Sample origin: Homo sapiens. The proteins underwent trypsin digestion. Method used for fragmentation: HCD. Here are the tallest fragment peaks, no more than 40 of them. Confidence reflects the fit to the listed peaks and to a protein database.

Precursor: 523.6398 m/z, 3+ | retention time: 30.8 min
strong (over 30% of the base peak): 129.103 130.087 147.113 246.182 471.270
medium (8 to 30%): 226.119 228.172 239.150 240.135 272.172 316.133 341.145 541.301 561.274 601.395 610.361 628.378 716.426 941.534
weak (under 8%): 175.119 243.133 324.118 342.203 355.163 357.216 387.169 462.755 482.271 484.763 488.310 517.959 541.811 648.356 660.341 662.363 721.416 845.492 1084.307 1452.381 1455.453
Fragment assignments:
m/z 147.113: y_1
m/z 246.182: y_2
m/z 488.310: y_4
m/z 601.395: y_5
m/z 716.426: y_6
m/z 941.534: y_8
m/z 471.270: y_8++
m/z 129.103: b_2++
m/z 628.378: b_5
m/z 484.763: b_8++
m/z 541.301: b_9++
m/z 662.363: b_11++
m/z 130.087: y_1-NH3
m/z 228.172: y_2-H2O
m/z 357.216: y_3-H2O
m/z 462.755: y_8-NH3++
m/z 517.959: parent-NH3+++
m/z 226.119: int PQ
m/z 243.133: int LE
m/z 341.145: int DPQ
m/z 342.203: int DIL
Rank 1: KKQKDPQDILEVK
Confidence in the match: confident, 99%
Elemental formula: C69H121N19O22
Calculated monoisotopic mass: 1567.8934 Da
Share of listed intensity explained: 76%
Cleavages seen: 7 of 12
Species: Homo sapiens